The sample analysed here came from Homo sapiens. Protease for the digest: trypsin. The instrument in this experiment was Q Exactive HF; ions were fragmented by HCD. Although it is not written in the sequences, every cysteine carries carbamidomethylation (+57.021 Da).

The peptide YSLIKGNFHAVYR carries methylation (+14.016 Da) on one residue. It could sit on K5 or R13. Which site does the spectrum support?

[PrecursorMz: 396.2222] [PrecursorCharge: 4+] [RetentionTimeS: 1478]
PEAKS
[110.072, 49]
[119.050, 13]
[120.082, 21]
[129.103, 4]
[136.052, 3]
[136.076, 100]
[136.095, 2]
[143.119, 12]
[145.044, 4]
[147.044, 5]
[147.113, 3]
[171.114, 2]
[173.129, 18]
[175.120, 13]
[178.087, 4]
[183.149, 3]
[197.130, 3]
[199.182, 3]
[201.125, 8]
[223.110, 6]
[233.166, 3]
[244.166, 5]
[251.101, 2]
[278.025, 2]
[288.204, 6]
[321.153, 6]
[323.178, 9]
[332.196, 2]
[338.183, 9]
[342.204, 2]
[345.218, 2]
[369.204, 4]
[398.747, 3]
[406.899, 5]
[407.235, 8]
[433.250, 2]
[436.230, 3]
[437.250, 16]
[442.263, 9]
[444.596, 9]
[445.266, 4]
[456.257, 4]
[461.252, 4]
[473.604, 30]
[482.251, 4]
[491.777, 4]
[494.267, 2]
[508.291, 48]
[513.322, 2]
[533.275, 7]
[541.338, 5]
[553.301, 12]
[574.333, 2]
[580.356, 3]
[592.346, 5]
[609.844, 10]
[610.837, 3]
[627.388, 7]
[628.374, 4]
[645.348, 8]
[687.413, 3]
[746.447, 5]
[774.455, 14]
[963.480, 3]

K5 bears the modification, and the peptide is YSLIK[Methyl]GNFHAVYR. The ions y1 at 175.120, y3 at 437.250 and y4 at 508.291 fit K5 and not R13.

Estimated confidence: strong
Ion assignments:
mz,ion
136.076,immonium Y
110.072,immonium H
508.291,y4
473.604,y12+++
120.082,immonium F
173.129,internal SL-CO
437.250,y3
175.120,y1
143.119,internal AV-CO
553.301,y9++
609.844,y10++
444.596,y11+++
323.178,y5++
338.183,y2
407.235,y10+++ iso1
201.125,internal SL
645.348,y5
223.110,a2
321.153,y2-NH3
406.899,y10+++
461.252,internal K[Methyl]GNF
369.204,y9+++
482.251,y8++
963.480,y8
251.101,b2
171.114,internal AV